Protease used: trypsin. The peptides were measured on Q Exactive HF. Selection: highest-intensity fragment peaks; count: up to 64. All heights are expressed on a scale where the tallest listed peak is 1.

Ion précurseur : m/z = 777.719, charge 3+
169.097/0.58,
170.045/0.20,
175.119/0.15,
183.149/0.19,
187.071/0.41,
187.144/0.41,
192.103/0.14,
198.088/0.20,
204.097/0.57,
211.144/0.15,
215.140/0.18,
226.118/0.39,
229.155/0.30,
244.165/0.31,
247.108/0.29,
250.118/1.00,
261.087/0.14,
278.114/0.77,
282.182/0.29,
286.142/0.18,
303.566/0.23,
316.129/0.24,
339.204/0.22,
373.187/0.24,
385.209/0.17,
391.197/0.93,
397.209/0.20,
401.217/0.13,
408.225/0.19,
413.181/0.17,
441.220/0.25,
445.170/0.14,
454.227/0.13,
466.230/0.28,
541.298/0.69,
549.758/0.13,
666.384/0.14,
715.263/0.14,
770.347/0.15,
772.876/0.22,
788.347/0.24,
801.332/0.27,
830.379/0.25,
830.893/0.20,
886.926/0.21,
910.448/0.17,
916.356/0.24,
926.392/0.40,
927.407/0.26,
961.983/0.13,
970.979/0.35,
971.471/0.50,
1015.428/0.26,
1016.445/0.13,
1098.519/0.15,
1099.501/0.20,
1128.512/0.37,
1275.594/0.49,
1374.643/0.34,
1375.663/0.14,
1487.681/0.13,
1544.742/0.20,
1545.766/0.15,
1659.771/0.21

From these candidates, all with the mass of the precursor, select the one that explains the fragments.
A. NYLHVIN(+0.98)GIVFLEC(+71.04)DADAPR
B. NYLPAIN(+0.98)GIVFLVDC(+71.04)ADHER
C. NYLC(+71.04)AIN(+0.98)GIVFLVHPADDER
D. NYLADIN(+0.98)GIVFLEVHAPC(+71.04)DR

The answer is NYLPAIN(+0.98)GIVFLVDC(+71.04)ADHER, option B. Ion types: b and y; matched: 4 for A, 16 for B, 4 for C and 4 for D.

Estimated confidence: firm, 99%
Identified fragments: y1 = 175.119; a2 = 250.118; b2-NH3 = 261.087; b2 = 278.114; internal LPA = 282.182; b3-H2O = 373.187; internal N(+0.98)GIV = 385.209; b3 = 391.197; internal PAIN(+0.98) = 397.209; y3 = 441.220; internal PAIN(+0.98)G = 454.227; y13(2+) = 772.876; y6 = 801.332; y14(2+) = 830.379; y15(2+) = 886.926; y7 = 916.356; y17-H2O(2+) = 961.983; y17(2+) = 970.979; y8 = 1015.428; y9 = 1128.512; y10 = 1275.594; y11 = 1374.643; y13 = 1544.742; y14 = 1659.771